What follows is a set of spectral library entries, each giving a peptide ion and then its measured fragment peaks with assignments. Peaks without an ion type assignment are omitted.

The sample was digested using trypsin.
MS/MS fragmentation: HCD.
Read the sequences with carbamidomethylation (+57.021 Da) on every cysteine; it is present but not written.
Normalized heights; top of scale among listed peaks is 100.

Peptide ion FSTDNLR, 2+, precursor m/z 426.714
158.092	3	y1-NH3
171.076	3	internal-ST-H2O
175.119	17	y1
189.087	1	internal-ST
199.070	1	internal-TD-H2O
200.139	3	internal-NL-CO
207.112	41	a2
217.080	1	internal-TD
217.098	5	b2-H2O
228.134	1	internal-NL
230.076	4	internal-DN
235.107	11	b2
271.175	1	y2-NH3
288.204	6	y2
300.660	1	y5-H2O^2+
331.126	4	internal-TDN
385.220	6	y3-NH3
402.245	36	y3
417.711	1	precursor-H2O^2+
500.246	2	y4-NH3
517.272	26	y4
601.297	4	y5-NH3
618.320	87	y5
705.351	100	y6
Certainty: 0.99

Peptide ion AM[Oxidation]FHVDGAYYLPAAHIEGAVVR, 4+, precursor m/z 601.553
141.102	4	internal-PA-CO
155.081	3	b2-CH4SO
169.097	17	internal-PA
175.119	18	y1
181.109	4	internal-AH-CO
209.104	5	internal-AH
228.134	6	internal-GAV
240.134	4	internal-PAA
243.134	4	internal-IE
251.150	5	internal-HI
280.142	4	internal-AAH
373.880	9	y11^3+
377.193	23	internal-PAAH
440.754	20	y8^2+
476.274	10	y9^2+
490.279	6	internal-PAAHI
501.315	19	y5
511.791	8	y10^2+
560.317	100	y11^2+
616.860	18	y12^2+
630.357	50	y6
743.445	41	y7
817.366	6	a8
845.357	42	b8
880.501	16	y8
951.536	6	y9
1008.420	35	b9
1107.492	7	b10-CH4SO
Certainty: 0.99